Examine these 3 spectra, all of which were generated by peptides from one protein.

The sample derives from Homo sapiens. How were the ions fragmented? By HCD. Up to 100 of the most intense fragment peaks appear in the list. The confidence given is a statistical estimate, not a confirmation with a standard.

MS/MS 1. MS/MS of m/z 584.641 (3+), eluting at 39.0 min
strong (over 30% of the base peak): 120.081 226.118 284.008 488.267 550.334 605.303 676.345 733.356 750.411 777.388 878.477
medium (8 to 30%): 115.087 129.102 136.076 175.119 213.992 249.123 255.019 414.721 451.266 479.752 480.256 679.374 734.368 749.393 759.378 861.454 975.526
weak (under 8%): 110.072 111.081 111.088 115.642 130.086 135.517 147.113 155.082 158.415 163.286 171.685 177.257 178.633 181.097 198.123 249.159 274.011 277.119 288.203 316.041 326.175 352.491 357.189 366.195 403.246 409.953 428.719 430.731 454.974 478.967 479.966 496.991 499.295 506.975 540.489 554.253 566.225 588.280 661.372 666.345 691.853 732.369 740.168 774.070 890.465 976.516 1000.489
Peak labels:
| m/z | ion |
|---|---|
| 175.119 | y1 |
| 288.203 | y2 |
| 451.266 | y3 |
| 550.334 | y4 |
| 679.374 | y5 |
| 750.411 | y6 |
| 878.477 | y7 |
| 975.526 | y8 |
| 488.267 | y8++ |
| 403.246 | b3 |
| 605.303 | b5 |
| 676.345 | b6 |
| 777.388 | b7 |
| 661.372 | y5-H2O |
| 861.454 | y7-NH3 |
| 430.731 | y7-H2O++ |
| 479.752 | y8-NH3++ |
| 588.280 | b5-NH3 |
| 759.378 | b7-H2O |
| 428.719 | b8-H2O++ |
| 749.393 | a7 |
| 198.123 | internal PQ-CO |
| 226.118 | internal PQ |
| 120.081 | imm F |
| 136.076 | imm Y |
| 480.256 | y8-NH3++ iso1 |
Peptide matches:
- RFVSDATPQAEVYLR, 99%

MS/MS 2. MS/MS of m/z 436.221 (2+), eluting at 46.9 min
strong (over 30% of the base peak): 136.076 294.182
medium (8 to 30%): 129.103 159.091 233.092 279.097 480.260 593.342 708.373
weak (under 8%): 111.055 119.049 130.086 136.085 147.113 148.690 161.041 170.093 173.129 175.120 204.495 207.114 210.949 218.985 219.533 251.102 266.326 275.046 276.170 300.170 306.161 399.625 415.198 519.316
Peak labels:
| m/z | ion |
|---|---|
| 147.113 | y1 |
| 294.182 | y2 |
| 480.260 | y3 |
| 593.342 | y4 |
| 708.373 | y5 |
| 279.097 | b2 |
| 129.103 | y1-H2O |
| 130.086 | y1-NH3 |
| 276.170 | y2-H2O |
| 251.102 | a2 |
| 300.170 | internal LW |
| 415.198 | internal DLW |
| 136.076 | imm Y |
| 159.091 | imm W |
Peptide matches:
- YDLWFK, 99%

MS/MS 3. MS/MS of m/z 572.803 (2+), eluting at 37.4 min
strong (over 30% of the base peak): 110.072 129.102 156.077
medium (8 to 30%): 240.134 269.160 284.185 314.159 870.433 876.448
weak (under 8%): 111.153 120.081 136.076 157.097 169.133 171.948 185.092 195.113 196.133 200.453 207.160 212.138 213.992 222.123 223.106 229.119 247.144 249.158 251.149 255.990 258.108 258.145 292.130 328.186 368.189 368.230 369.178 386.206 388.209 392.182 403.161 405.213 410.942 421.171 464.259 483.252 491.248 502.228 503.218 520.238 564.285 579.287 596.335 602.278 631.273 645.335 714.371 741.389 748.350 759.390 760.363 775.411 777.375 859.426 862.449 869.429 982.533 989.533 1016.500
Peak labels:
| m/z | ion |
|---|---|
| 156.077 | y1 |
| 269.160 | y2 |
| 368.230 | y3 |
| 483.252 | y4 |
| 596.335 | y5 |
| 759.390 | y6 |
| 1016.500 | y8 |
| 258.145 | b2 |
| 386.206 | b3 |
| 777.375 | b6 |
| 876.448 | b7 |
| 989.533 | b8 |
| 251.149 | y2-H2O |
| 741.389 | y6-H2O |
| 870.433 | y7-NH3 |
| 240.134 | b2-H2O |
| 368.189 | b3-H2O |
| 369.178 | b3-NH3 |
| 645.335 | b5-NH3 |
| 760.363 | b6-NH3 |
| 859.426 | b7-NH3 |
| 564.285 | prec-NH3++ |
| 229.119 | internal LD |
| 258.108 | internal EQ |
| 292.130 | internal QY |
| 328.186 | internal LDV |
| 392.182 | internal YLD |
| 403.161 | internal EQY-H2O |
| 405.213 | internal QYL |
| 421.171 | internal EQY |
| 491.248 | internal YLDV |
| 520.238 | internal QYLD |
| 110.072 | imm H |
| 136.076 | imm Y |
Peptide matches:
- KEQYLDVLH, 99%

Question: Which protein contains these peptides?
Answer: TBC1 domain family member 7 (TBC1D7, Q9P0N9).

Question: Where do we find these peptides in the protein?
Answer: KEQYLDVLH (82-90), RFVSDATPQAEVYLR (96-110), YDLWFK (203-208).

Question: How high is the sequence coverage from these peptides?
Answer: 10%, that is 30 of 293 residues.